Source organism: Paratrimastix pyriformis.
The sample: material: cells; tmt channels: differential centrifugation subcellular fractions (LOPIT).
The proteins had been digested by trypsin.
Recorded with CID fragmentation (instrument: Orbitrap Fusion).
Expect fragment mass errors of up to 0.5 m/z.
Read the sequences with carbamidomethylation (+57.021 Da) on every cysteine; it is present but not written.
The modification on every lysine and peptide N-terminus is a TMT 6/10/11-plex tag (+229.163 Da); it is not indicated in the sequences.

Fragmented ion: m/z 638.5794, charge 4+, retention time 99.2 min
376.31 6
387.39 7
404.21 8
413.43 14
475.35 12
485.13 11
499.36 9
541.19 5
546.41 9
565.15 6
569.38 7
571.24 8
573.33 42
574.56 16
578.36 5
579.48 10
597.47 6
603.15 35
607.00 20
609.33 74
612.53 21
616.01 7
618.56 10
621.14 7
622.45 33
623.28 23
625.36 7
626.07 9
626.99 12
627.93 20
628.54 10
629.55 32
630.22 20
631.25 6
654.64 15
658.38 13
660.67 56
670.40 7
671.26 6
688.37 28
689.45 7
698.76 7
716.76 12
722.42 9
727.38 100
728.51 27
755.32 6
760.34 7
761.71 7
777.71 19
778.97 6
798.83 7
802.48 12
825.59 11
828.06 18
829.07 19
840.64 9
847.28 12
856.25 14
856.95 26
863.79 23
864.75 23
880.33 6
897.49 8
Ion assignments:
* 387.39 = y3 +VLR
* 573.33 = y5 +GE
* 688.37 = y6 +N[Deamidated]
* 825.59 = y7 +H
* 413.43 = y7^2
* 578.36 = y10^2 +CVA
* 658.38 = y11^2 +C
* 777.71 = y13^2 +TH
* 828.06 = y14^2 +T
* 609.33 = y16^3 +LG
* 499.36 = b3 +IVG
* 612.53 = b4 +I
* 840.64 = b6 +DL
* 897.49 = b7 +G
* 778.97 = b12^2
* 622.45 = b15^3 +VAH
* 660.67 = b16^3 +N[Deamidated]
* 670.40 = y6-18
* 689.45 = y6 isotope
Ranking:
1. IVGIDLGTTHCCVAHN[Deamidated]GEVLR - almost certain, 98%
Modifications: deamidation on N16
Theoretical neutral mass: 2550.2886 Da
Share of listed intensity explained: 37%
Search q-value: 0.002
From protein: Heat shock protein 70 (PAPYR_2959, A0ABQ8URM6)
Residues: 22-42